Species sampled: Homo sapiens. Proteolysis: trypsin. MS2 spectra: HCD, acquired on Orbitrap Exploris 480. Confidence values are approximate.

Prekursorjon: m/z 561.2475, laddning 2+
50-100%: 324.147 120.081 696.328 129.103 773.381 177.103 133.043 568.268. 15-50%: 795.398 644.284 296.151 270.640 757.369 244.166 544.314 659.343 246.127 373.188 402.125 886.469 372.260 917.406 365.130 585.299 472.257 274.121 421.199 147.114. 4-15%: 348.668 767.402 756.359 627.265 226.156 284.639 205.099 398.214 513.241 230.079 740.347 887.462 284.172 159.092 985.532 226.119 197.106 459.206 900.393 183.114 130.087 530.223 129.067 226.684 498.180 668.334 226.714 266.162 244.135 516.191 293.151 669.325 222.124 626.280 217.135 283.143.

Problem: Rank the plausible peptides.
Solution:
* GFC(cam)IMDNHK	99%

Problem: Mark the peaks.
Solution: 120.081 = imm. F; 129.103 = y1-H2O+; 177.103 = a2+; 133.043 = imm. C(cam); 644.284 = y5+; 757.369 = y6+; 917.406 = y7+; 365.130 = b3+; 147.114 = y1+; 627.265 = y5-NH3+; 205.099 = b2+; 398.214 = y3+; 513.241 = y4+; 740.347 = y6-NH3+; 284.172 = y2+; 459.206 = y7++; 130.087 = y1-NH3+; 498.180 = internal MDNH; 266.162 = y2-H2O+; 626.280 = y5-H2O+

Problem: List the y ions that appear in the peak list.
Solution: y1, y2, y3, y4, y5, y6 and y7.